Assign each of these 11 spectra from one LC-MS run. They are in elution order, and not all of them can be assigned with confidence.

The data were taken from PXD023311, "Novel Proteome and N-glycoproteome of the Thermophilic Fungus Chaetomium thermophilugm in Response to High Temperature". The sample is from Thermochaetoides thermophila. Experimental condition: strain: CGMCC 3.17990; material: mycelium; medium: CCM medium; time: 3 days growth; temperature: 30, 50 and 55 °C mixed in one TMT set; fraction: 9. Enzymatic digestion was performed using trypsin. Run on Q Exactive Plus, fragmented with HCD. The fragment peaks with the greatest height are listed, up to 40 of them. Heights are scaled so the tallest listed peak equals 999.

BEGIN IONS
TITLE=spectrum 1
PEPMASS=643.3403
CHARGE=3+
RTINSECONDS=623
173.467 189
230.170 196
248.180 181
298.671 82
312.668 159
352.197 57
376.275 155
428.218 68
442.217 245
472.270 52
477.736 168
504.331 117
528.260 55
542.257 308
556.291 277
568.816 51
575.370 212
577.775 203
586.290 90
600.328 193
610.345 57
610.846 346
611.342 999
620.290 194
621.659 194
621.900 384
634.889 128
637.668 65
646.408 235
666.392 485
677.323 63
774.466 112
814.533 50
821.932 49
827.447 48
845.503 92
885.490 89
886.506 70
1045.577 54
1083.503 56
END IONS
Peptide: [TMT6plex]-AEH[Carbamidomethyl]MQAEAQAAQK[TMT6plex] (0.65); [TMT6plex]-AE[Carbamidomethyl]HMQAEAQAAQK[TMT6plex] (0.10)
The site of the modification is ambiguous.
Marked peaks (best match):
230.170  tag ion
312.668  b3^2
376.275  y1
442.217  b5^2
477.736  b6^2
504.331  y2
542.257  b7^2
575.370  y3
577.775  b8^2
637.668  p-17^3
646.408  y4
677.323  b10^2
774.466  y5
845.503  y6
1045.577  y8
1083.503  b7

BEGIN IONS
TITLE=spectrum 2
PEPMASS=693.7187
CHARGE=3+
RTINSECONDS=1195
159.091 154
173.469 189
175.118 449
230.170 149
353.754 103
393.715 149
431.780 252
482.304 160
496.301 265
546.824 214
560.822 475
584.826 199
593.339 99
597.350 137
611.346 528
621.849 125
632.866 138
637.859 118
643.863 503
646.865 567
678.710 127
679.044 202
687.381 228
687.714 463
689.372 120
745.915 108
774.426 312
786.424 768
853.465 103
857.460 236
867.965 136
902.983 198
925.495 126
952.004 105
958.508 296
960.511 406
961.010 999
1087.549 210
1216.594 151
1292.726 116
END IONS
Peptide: [TMT6plex]-K[TMT6plex]FQEETAPTGWAVR with an M+1 precursor (0.99)
PTMs: a TMT 6/10/11-plex tag on the N-terminus and a TMT 6/10/11-plex tag on K1; Monoisotopic mass: 2077.1362 Da; Intensity explained: 61%; Protein match: Rho GDP-dissociation inhibitor-like protein (CTHT_0036910, G0S7N0); Order not fixed by the main ion series: K1-Q3, W11-A12
Marked peaks:
159.091  immonium W
175.118  y1
230.170  tag ion
393.715  y7^2
431.780  b3^2
496.301  b4^2
560.822  b5^2
611.346  b6^2
637.859  b7-18^2
646.865  b7^2
687.381  p-18^3
687.714  p-17^3
689.372  y6
745.915  b9^2
774.426  b10^2
786.424  y7
857.460  y8
902.983  b12^2
958.508  y9
1087.549  y10
1216.594  y11
1292.726  b7

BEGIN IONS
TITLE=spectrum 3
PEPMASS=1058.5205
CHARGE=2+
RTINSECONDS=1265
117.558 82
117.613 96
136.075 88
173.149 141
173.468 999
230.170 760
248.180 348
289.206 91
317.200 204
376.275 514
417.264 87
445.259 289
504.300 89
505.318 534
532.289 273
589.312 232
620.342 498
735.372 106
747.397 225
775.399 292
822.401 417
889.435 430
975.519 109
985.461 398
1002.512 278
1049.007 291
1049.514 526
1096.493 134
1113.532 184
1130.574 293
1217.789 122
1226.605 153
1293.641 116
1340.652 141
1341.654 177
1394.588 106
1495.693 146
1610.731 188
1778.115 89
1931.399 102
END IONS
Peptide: [TMT6plex]-SQSGWNLQYSDDEK[TMT6plex] with an M+1 precursor (0.99)
PTMs: a TMT 6/10/11-plex tag on the N-terminus and a TMT 6/10/11-plex tag on K14; Monoisotopic mass: 2114.0322 Da; Intensity explained: 79%; Protein match: Eukaryotic translation initiation factor 2A (CTHT_0017410, G0S2J1); Order not fixed by the main ion series: none
Marked peaks:
136.075  immonium Y
230.170  tag ion
289.206  a1
317.200  b1
376.275  y1
417.264  a2
445.259  b2
504.300  a3
505.318  y2
532.289  b3
589.312  b4
620.342  y3
735.372  y4
747.397  a5
775.399  b5
822.401  y5
889.435  b6
985.461  y6
1002.512  b7
1049.007  p-18^2
1049.514  p-17^2
1096.493  y7-17
1113.532  y7
1130.574  b8
1226.605  y8
1293.641  b9
1340.652  y9
1341.654  y9 iso1
1495.693  b11
1610.731  b12

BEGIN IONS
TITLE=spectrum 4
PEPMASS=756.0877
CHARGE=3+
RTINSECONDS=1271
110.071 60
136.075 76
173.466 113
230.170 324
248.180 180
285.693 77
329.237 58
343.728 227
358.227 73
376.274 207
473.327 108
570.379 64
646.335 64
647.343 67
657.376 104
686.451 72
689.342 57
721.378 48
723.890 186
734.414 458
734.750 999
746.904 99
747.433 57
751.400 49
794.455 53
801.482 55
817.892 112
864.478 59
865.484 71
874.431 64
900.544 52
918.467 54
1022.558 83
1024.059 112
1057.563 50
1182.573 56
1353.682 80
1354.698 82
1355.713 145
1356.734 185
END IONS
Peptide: [TMT6plex]-TSM[Oxidation]GVITGEMLVDGK[TMT6plex]PR with an M+1 precursor (0.60)
Marked peaks:
230.170  tag ion
343.728  y4^2
657.376  b5-64
686.451  y4
721.378  b5
734.414  p-64^3
734.750  p-64^3 iso1
801.482  y5
900.544  y6

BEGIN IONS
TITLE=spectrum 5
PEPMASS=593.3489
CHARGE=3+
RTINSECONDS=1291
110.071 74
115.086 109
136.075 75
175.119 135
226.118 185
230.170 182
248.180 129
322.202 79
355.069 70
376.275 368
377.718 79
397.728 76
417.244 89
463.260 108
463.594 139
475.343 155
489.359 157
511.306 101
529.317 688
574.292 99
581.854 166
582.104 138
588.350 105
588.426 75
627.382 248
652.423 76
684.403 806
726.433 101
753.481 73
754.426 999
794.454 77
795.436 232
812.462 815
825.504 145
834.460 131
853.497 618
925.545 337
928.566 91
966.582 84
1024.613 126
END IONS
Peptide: [TMT6plex]-PTTPQVIQGPIIER (0.99)
PTMs: a TMT 6/10/11-plex tag on the N-terminus; Monoisotopic mass: 1777.0301 Da; Intensity explained: 71%; Protein match: DUF8035 domain-containing protein (CTHT_0014550, G0S1R6); Order not fixed by the main ion series: P1-T3, P4-Q5, P10-I11, I12-E13
Marked peaks:
175.119  y1
226.118  int(PQ)
230.170  tag ion
397.728  y7-18^2
417.244  y3
511.306  b3-18
529.317  b3
627.382  y5
684.403  y6
726.433  a5
754.426  b5
794.454  y7-18
795.436  y7-17
812.462  y7
825.504  a6
853.497  b6
925.545  y8
966.582  b7
1024.613  y9

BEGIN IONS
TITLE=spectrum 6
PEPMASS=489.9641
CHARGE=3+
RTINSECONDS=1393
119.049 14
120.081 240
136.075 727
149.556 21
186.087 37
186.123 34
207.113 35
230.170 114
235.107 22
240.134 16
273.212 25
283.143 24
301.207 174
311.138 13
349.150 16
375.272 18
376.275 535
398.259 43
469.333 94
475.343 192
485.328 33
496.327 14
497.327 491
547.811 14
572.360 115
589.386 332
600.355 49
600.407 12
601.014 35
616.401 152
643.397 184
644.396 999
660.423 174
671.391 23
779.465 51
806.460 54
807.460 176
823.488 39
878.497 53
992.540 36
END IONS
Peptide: [TMT6plex]-APVFYANVK[TMT6plex] with an M+1 precursor (0.99)
PTMs: a TMT 6/10/11-plex tag on the N-terminus and a TMT 6/10/11-plex tag on K9; Monoisotopic mass: 1465.8699 Da; Intensity explained: 95%; Protein match: Probable endonuclease LCL3 (CTHT_0013430, G0S1F7); Order not fixed by the main ion series: none
Marked peaks:
120.081  immonium F
136.075  immonium Y
186.087  int(AN)
207.113  int(YA-28)
230.170  tag ion
235.107  int(YA)
273.212  a1
283.143  int(FY-28)
301.207  b1
311.138  int(FY)
349.150  int(YAN)
376.275  y1
398.259  b2
469.333  a3
475.343  y2
497.327  b3
572.360  y3-17
589.386  y3
616.401  a4
643.397  y4-17
644.396  b4
660.423  y4
779.465  a5
806.460  y5-17
807.460  b5
823.488  y5
878.497  b6
992.540  b7

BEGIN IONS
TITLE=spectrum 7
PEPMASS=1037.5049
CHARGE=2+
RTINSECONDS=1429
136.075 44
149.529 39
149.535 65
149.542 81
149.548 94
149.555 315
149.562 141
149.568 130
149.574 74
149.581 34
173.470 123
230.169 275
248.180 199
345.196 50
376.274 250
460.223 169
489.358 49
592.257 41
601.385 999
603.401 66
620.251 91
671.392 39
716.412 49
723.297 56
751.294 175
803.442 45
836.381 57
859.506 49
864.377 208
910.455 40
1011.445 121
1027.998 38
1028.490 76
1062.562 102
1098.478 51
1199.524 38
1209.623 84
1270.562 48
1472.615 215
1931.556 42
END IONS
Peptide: [TMT6plex]-DDC[Carbamidomethyl]MLFSTASDPQK[TMT6plex] with an M+1 precursor (0.99)
PTMs: a TMT 6/10/11-plex tag on the N-terminus, carbamidomethylation on C3 and a TMT 6/10/11-plex tag on K14; Monoisotopic mass: 2071.9960 Da; Intensity explained: 67%; Protein match: Putative DNA binding protein (CTHT_0057050, G0SCF7); Order not fixed by the main ion series: P12-Q13
Marked peaks:
230.169  tag ion
345.196  b1
376.274  y1
460.223  b2
592.257  a3
601.385  y3
620.251  b3
716.412  y4
723.297  a4
751.294  b4
803.442  y5
836.381  a5
864.377  b5
1011.445  b6
1027.998  p-18^2
1028.490  p-17^2
1062.562  y8
1098.478  b7
1199.524  b8
1209.623  y9
1270.562  b9
1472.615  b11

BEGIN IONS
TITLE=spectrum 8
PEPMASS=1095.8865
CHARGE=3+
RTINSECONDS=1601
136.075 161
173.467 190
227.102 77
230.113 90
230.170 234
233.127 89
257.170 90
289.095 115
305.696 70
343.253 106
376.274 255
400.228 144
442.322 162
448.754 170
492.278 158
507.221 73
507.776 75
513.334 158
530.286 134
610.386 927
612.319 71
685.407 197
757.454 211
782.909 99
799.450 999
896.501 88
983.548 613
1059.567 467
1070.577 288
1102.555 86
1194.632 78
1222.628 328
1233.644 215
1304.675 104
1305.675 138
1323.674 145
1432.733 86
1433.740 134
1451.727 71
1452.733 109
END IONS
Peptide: [TMT6plex]-LVNENPYYTQLQC[Carbamidomethyl]GAAYSPEFPHK[TMT6plex] with an M+1 precursor (0.99)
PTMs: a TMT 6/10/11-plex tag on the N-terminus, carbamidomethylation on C13 and a TMT 6/10/11-plex tag on K24; Monoisotopic mass: 3283.6378 Da; Intensity explained: 86%; Protein match: Peptidase M20 dimerisation domain-containing protein (CTHT_0031810, G0S4V5); Order not fixed by the main ion series: N3-E4, L11-C13, G14-A15, P19-E20
Marked peaks:
136.075  immonium Y
227.102  int(PE)
230.113  int(TQ)
230.170  tag ion
257.170  y2^2
289.095  int(QC[Carbamidomethyl])
305.696  y3^2
343.253  b1
376.274  y1
442.322  b2
492.278  y6^2
513.334  y2
610.386  y3
685.407  b4
757.454  y4
799.450  b5
896.501  b6
983.548  y6
1059.567  b7
1070.577  y7
1194.632  a8
1222.628  b8
1233.644  y8
1304.675  y9
1305.675  b9-18
1323.674  b9
1432.733  y11
1433.740  y11 iso1
1451.727  b10
1452.733  b10 iso1

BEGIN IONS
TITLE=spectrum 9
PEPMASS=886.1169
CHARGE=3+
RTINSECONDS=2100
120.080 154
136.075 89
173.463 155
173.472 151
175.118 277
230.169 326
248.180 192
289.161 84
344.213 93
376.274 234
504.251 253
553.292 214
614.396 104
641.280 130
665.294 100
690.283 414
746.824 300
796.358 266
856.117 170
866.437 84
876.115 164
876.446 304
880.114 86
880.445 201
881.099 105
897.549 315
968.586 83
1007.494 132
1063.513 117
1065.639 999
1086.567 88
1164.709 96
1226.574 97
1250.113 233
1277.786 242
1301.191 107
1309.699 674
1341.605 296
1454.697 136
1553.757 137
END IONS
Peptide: [TMT6plex]-NLNNC[Carbamidomethyl]FAYDLVPAPSVLAAALR with a calcium ion in place of two protons (+37.947 Da); the site is not settled (0.40)
Marked peaks:
120.080  immonium F
136.075  immonium Y
175.118  y1
230.169  tag ion
344.213  b1
614.396  y6
880.114  p-18^3
880.445  p-17^3
897.549  y9
968.586  y10
1063.513  b7
1065.639  y11
1164.709  y12
1226.574  b8
1277.786  y13

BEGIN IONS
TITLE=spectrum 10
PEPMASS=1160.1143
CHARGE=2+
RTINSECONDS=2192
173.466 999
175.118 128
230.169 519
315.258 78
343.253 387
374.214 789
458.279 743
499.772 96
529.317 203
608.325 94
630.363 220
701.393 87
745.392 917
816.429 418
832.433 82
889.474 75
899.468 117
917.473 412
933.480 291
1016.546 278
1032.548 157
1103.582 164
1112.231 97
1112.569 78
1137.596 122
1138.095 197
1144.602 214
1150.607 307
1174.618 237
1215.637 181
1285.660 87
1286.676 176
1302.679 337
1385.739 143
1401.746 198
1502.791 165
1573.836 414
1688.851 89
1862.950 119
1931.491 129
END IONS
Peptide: [TMT6plex]-LDATDATVQAAVTMLVDQAR with an M+1 precursor (0.99)
PTMs: a TMT 6/10/11-plex tag on the N-terminus; Monoisotopic mass: 2317.2151 Da; Intensity explained: 82%; Protein match: Clr5 domain-containing protein (CTHT_0000340, G0RXT7); Order not fixed by the main ion series: L15-D17, Q18-A19
Marked peaks:
175.118  y1
230.169  tag ion
315.258  a1
343.253  b1
374.214  y3
458.279  b2
529.317  b3
630.363  b4
701.393  y6
745.392  b5
816.429  b6
832.433  y7
889.474  a7
899.468  b7-18
917.473  b7
933.480  y8
1016.546  b8
1032.548  y9
1103.582  y10
1144.602  b9
1150.607  p-18^2
1174.618  y11
1215.637  b10
1285.660  y12-17
1286.676  b11
1302.679  y12
1385.739  b12
1401.746  y13
1502.791  y14
1573.836  y15
1688.851  y16

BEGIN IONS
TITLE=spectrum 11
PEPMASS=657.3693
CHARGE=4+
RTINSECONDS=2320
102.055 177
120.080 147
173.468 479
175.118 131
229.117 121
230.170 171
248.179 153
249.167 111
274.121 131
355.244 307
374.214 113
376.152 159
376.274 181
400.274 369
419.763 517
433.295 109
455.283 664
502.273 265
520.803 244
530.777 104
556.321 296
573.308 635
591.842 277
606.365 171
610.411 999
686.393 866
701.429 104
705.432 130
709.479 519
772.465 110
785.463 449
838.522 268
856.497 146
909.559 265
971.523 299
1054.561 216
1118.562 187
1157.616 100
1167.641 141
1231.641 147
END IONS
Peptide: [TMT6plex]-AVPIVEAMAALVIM[Oxidation]DAVLAQQAR with an M+1 precursor (0.99)
PTMs: a TMT 6/10/11-plex tag on the N-terminus and oxidation on M14; Monoisotopic mass: 2624.4597 Da; Intensity explained: 62%; Protein match: Chorismate synthase (CTHT_0015480, G0S202); Order not fixed by the main ion series: A1-V2, P3-I4, M8-V12, Q21-A22
Marked peaks:
102.055  immonium E
175.118  y1
229.117  int(VE)
230.170  tag ion
274.121  int(AMA)
374.214  y3
376.152  int(IM[Oxidation]D)
400.274  b2
502.273  y4
573.308  y5
610.411  b4
686.393  y6
709.479  b5
785.463  y7
838.522  b6
856.497  y8
909.559  b7
971.523  y9
1054.561  y10-64
1118.562  y10
1167.641  y11-64
1231.641  y11